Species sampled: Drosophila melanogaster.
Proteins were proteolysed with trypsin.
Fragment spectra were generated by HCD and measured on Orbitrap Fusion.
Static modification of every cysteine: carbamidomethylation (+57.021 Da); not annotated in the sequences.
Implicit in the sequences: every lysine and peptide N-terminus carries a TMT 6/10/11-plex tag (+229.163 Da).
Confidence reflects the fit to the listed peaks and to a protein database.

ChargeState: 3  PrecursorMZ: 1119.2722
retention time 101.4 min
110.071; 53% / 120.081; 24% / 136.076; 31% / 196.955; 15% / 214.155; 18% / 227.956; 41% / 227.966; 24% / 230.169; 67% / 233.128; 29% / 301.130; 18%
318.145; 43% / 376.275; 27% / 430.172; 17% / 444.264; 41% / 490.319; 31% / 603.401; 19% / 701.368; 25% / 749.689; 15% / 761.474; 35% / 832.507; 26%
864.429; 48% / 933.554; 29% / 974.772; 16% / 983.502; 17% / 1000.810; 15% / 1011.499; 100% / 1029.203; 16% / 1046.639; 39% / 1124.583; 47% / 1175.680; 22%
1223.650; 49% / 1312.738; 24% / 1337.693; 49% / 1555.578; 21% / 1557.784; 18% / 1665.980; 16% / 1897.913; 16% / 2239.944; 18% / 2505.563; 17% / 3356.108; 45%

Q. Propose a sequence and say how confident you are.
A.
* VDQEYFLVNPYGLLYHEITASALNK (very high)

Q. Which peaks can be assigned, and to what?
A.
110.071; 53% [imm. H] / 120.081; 24% [imm. F] / 136.076; 31% [imm. Y] / 196.955; 15% [?] / 214.155; 18% [?] / 227.956; 41% [?] / 227.966; 24% [?] / 230.169; 67% [cleaved tag] / 233.128; 29% [?] / 301.130; 18% [internal YH]
318.145; 43% [internal PYG] / 376.275; 27% [y1] / 430.172; 17% [internal YHE] / 444.264; 41% [b2] / 490.319; 31% [y2] / 603.401; 19% [y3] / 701.368; 25% [b4] / 749.689; 15% [?] / 761.474; 35% [y5] / 832.507; 26% [y6]
864.429; 48% [b5] / 933.554; 29% [y7] / 974.772; 16% [?] / 983.502; 17% [a6] / 1000.810; 15% [?] / 1011.499; 100% [b6] / 1029.203; 16% [?] / 1046.639; 39% [y8] / 1124.583; 47% [b7] / 1175.680; 22% [y9]
1223.650; 49% [b8] / 1312.738; 24% [y10] / 1337.693; 49% [b9] / 1555.578; 21% [?] / 1557.784; 18% [?] / 1665.980; 16% [?] / 1897.913; 16% [?] / 2239.944; 18% [?] / 2505.563; 17% [?] / 3356.108; 45% [?]

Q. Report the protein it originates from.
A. Protein hu-li tai shao (hts, Q02645), residues 149 to 173.

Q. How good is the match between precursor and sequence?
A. The theoretical m/z is 1119.2708, which gives an error of +1.2 ppm.

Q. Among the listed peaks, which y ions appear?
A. y1, y2, y3, y5, y6, y7, y8, y9 and y10.